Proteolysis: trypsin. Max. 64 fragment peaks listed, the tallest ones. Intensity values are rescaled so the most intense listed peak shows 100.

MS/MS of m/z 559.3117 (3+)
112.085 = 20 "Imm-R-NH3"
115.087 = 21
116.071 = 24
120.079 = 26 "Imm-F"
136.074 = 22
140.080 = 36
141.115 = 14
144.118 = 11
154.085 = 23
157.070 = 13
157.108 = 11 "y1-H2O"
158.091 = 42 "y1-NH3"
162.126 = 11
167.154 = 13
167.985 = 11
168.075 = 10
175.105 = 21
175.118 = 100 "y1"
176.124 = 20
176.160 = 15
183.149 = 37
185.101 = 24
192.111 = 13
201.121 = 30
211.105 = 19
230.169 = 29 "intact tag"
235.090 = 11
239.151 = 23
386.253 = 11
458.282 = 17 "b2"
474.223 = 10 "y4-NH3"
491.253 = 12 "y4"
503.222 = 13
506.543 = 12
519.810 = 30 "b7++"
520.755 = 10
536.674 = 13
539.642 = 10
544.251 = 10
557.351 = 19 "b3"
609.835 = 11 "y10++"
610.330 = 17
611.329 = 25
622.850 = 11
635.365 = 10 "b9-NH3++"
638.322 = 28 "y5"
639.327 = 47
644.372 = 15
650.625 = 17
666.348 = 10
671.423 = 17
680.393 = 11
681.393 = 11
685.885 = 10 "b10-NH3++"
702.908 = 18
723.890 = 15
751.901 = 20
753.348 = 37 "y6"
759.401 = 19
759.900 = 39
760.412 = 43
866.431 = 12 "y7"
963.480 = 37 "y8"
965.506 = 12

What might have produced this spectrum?
[TMT6plex]-VEVRPLDFTTNR (confidence 99%)

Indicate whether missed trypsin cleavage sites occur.
None present.

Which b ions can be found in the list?
b2, b3 and b7.